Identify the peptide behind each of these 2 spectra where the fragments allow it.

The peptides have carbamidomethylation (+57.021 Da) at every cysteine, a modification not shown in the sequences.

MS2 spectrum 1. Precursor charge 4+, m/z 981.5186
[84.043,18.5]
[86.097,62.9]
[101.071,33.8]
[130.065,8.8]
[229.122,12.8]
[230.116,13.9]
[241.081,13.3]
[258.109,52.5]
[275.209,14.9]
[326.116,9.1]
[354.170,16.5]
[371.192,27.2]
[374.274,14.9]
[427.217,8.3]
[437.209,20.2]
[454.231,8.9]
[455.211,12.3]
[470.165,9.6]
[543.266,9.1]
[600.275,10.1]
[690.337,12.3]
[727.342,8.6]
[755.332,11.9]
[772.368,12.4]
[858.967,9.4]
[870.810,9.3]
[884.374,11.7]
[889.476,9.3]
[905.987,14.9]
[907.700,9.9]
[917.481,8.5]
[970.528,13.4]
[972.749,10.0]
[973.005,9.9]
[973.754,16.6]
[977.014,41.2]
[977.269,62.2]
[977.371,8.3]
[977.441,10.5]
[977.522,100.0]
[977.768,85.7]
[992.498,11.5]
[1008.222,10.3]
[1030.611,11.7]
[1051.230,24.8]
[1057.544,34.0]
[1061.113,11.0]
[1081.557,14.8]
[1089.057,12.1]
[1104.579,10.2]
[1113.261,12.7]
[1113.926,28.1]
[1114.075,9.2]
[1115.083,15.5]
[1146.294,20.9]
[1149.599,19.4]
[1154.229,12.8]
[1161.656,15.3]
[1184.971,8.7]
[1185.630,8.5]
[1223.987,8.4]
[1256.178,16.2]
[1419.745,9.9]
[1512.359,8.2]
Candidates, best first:
1. QELTNWEIAQTVLVALHSSSPTQEVMEEATLIVKK (prob. 90%)
Explained intensity: 67%
Backbone bonds with an ion: 15 of 34
Neutral mass: 3922.045 Da
Matched peaks: 977.52 = precursor-NH3^4 M+1 | 977.77 = precursor-NH3^4 M+2 | 86.10 = imm. L/I | 977.27 = precursor-NH3^4 | 258.11 = b2 | 977.01 = precursor-H2O^4 | 1057.54 = y19^2 | 101.07 = a1 | 371.19 = b3 | 1051.23 = y29^3 | 1149.60 = y21^2 | 84.04 = imm. E-H2O | 354.17 = b3-NH3 | 1161.66 = y10 | 374.27 = y3 | 275.21 = y2 | 230.12 = a2 | 970.53 = y27^3 | 241.08 = b2-NH3 | 1113.26 = y30^3 | 772.37 = b6 | 455.21 = b4-NH3 | 755.33 = b6-NH3 | 884.37 = b7-NH3 | 1030.61 = y9 | 1008.22 = y28^3 | 1104.58 = b20^2 | 1419.75 = y26^2 | 1114.08 = y20^2 | 454.23 = b4-H2O | 1184.97 = y32^3

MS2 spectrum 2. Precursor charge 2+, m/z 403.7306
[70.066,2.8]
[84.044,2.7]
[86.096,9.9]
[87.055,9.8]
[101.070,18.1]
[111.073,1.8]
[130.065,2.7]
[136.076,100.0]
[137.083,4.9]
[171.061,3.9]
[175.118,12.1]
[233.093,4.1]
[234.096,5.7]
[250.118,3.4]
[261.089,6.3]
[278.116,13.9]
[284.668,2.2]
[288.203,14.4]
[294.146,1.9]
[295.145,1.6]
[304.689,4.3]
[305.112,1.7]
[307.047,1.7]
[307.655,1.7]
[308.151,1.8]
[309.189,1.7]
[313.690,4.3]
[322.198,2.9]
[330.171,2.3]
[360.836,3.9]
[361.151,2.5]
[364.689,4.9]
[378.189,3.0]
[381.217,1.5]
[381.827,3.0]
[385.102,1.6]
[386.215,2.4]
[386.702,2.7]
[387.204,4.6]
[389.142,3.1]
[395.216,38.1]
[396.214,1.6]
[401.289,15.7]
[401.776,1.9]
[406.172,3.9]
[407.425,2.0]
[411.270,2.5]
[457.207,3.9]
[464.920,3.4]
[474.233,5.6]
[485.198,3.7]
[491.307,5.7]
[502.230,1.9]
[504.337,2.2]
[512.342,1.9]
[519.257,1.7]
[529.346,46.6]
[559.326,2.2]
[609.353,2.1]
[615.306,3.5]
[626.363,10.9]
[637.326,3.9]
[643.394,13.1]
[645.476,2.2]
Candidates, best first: no confident match
Neutral mass: 805.447 Da

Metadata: The protease used was trypsin. Fragmentation | CID.